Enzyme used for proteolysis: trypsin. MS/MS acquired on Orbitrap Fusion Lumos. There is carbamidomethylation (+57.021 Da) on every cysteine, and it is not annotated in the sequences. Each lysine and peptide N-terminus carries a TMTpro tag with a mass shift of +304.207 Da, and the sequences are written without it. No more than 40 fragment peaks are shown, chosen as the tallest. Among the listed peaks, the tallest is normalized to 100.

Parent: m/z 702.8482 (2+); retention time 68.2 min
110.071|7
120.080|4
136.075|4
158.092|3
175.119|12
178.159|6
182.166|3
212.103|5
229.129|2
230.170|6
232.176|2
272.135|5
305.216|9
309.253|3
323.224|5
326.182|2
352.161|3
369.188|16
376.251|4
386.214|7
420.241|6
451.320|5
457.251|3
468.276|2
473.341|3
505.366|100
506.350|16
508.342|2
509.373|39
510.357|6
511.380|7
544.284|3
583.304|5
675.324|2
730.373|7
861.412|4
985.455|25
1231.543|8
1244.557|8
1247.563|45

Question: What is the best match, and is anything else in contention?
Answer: DYFVSCPGR (95%)

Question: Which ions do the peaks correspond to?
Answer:
120.080: immonium F
136.075: immonium Y
158.092: y1-17
175.119: y1
305.216: cleaved tag
420.241: b1
583.304: b2
675.324: y6
730.373: b3
985.455: y8

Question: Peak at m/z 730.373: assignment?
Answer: The peak at m/z 730.373 is assigned to b3, which represents the first 3 residues (DYF), charge 1+.

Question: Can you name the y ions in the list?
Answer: y1, y6 and y8.